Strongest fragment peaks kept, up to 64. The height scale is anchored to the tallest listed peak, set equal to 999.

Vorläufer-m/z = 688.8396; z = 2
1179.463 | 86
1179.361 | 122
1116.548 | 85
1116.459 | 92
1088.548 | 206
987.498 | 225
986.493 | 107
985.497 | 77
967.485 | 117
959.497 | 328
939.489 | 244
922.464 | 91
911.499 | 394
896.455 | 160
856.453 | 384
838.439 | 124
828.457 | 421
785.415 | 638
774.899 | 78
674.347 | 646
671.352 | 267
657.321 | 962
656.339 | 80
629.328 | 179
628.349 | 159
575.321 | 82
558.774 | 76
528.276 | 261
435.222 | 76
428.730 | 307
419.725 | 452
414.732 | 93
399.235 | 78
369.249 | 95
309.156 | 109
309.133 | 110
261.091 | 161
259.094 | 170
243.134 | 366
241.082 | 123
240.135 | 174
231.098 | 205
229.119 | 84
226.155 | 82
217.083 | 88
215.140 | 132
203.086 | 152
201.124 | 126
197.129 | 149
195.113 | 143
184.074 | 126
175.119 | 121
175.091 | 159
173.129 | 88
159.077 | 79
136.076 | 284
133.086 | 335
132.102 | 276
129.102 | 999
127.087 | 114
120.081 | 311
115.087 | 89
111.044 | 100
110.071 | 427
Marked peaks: 657.32 [b_5], 785.42 [b_6], 419.73 [b_7-H2O++], 828.46 [a_7], 856.45 [b_7], 243.13 [y_2-H2O], 959.50 [a_8], 428.73 [b_7++], 132.10 [y_1], 528.28 [b_4], 987.50 [b_8], 629.33 [a_5], 838.44 [b_7-H2O], 399.24 [b_3], 558.77 [b_9++]
Shortlist:
- RELEEKAMEEL (very high)
Modifications: none; Elemental formula: C57H97N15O22S; Intensity explained: 37%; Taxon: Homo sapiens; Residues the ladder does not order: R1-L3

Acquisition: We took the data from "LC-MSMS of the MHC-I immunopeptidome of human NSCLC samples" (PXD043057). The sample was obtained from Homo sapiens. Experimental condition: material: lung tumor tissue; clinical group: non-small cell lung carcinoma; extract: MHC class I immunoprecipitation (W6/32), eluted peptides. Undigested sample; no protease applied. Acquisition was done on orbitrap.